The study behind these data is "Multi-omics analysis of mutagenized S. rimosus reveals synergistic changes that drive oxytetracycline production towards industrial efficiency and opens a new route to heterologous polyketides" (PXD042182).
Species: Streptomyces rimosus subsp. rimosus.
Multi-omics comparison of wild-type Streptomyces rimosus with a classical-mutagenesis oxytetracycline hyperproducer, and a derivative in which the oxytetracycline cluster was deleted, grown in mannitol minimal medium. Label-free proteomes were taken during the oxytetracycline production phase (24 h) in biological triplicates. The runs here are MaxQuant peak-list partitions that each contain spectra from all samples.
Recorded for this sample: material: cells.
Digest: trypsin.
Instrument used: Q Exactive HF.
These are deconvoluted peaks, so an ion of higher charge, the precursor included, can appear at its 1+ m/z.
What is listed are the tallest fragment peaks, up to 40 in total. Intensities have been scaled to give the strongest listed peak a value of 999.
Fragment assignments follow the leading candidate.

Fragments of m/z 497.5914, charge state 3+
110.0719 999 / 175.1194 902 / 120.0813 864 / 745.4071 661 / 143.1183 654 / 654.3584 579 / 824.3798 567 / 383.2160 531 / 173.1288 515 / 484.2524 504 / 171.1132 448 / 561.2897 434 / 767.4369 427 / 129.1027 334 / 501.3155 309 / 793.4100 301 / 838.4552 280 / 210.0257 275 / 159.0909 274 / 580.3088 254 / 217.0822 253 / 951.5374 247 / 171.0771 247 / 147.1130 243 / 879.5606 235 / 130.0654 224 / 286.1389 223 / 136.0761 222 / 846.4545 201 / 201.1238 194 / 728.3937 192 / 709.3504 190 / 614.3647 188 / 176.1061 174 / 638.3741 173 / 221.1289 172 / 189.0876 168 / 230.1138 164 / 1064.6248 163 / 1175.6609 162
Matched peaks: {"110.0719": "immonium H", "175.1194": "y1", "654.3584": "y6", "484.2524": "y4", "767.4369": "y7", "580.3088": "y5-NH3", "217.0822": "b2", "286.1389": "DGL internal", "189.0876": "a2"}
Match: TDGLAEHLGLPPDR
Estimated probability: 90%
Mods: none | Molecular formula: C64H103N19O22 | Calculated mass: 1489.7525 Da | Mass error: -0.1 ppm | Intensity explained: 30% | Backbone bonds with an ion: 5 of 13 | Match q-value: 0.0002 | Precursor neutral mass: 1489.752 Da | Residues the ladder does not order: T1-D2, G3-H7, G9-L10, P11-D13